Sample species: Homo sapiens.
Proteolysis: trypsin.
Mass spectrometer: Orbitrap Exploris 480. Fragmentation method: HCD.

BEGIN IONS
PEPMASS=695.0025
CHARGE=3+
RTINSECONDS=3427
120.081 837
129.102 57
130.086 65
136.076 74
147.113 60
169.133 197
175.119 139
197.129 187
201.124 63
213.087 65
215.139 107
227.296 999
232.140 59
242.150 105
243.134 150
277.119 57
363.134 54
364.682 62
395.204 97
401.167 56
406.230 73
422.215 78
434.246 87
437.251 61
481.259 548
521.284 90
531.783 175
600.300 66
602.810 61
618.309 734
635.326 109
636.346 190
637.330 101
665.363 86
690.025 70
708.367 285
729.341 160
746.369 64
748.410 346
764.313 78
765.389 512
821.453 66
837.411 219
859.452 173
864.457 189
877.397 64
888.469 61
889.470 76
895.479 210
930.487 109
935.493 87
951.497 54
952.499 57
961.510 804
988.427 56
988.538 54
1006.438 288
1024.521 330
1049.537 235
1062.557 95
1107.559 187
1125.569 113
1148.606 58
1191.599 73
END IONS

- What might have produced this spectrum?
  VTTM[Oxidation]DAELEFAIQPN[Deamidated]TTGK
P(correct): 98%

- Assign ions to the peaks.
  120.08 = imm(F), 129.10 = y1-H2O+, 130.09 = y1-NH3+, 147.11 = y1+, 201.12 = b2+, 364.68 = y7-H2O++, 406.23 = y4+, 600.30 = y6-H2O+, 618.31 = y6+, 729.34 = y7-NH3+, 746.37 = y7+, 764.31 = b7+, 859.45 = y8+, 877.40 = b8+, 930.49 = y9+, 988.43 = b9-H2O+, 1006.44 = b9+

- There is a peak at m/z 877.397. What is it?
  It is b8+ at m/z 877.397: the first 8 residues (VTTMDAEL), charge 1+.

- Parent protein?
  Moesin (MSN, P26038), residues 9 to 27 (not unique: other genes encoding it, 2).

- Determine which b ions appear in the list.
  b2, b7, b8 and b9.

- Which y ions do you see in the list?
  y1, y4, y6, y7, y8 and y9.